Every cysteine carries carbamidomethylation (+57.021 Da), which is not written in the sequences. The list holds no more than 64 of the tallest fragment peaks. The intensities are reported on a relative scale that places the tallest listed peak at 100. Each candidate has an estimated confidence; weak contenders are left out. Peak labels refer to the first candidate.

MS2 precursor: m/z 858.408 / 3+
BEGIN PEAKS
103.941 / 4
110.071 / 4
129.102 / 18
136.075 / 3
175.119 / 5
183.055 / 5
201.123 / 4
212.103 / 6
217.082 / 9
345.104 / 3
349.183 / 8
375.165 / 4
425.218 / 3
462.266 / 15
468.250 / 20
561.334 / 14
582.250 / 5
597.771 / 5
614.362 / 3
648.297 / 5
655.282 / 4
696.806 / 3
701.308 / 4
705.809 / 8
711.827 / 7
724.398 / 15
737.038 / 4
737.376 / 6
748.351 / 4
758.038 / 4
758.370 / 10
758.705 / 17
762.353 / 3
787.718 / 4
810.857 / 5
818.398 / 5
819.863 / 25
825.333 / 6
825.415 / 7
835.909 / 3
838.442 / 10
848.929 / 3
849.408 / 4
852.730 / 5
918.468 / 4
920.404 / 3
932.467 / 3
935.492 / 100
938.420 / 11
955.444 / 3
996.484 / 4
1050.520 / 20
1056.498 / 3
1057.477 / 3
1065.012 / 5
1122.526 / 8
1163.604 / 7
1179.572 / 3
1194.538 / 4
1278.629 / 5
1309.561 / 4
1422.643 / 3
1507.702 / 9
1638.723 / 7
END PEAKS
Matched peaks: 175.12 is y1 +R, 349.18 is y3 +SS, 462.27 is y4 +L, 561.33 is y5 +V, 724.40 is y6 +Y, 838.44 is y7 +N, 935.49 is y8 +P, 468.25 is y8++, 1050.52 is y9 +D, 1163.60 is y10 +L, 1278.63 is y11 +D, 1507.70 is y14 +GGD, 818.40 is y15++ +K, 996.48 is y18++ +ENL, 1065.01 is y19++ +H, 1122.53 is y20++ +N(+0.98), 217.08 is b2 +TD, 582.25 is b5 +LN(+0.98)H, 825.33 is b7 +EN, 938.42 is b8 +L, 648.30 is b12++, 705.81 is b13++ +D, 762.35 is b14++ +L, 1638.72 is b15 +D, 819.86 is b15++, 918.47 is y8-NH3, 920.40 is b8-H2O, 696.81 is b13-H2O++, 810.86 is b15-H2O++, 852.73 is precursor-NH3+++, 201.12 is internal-LS, 212.10 is internal-PN, 345.10 is internal-GGDD, 375.17 is internal-PNY, 110.07 is Imm-H, 136.08 is Imm-Y
Rank 1: TDLN(+0.98)HENLKGGDDLDPNYVLSSR (confidence 0.98)
PTMs: deamidation on N4
Calculated monoisotopic mass: 2572.2041 Da

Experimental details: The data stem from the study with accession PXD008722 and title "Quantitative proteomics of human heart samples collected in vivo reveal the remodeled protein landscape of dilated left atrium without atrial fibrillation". The sample analysed here came from Homo sapiens. Recorded for this sample: material: right atrium biopsy; clinical group: mitral valve regurgitation; fraction: 1. Proteins were cut into peptides with trypsin. Acquisition details: instrument Q Exactive, fragmentation HCD.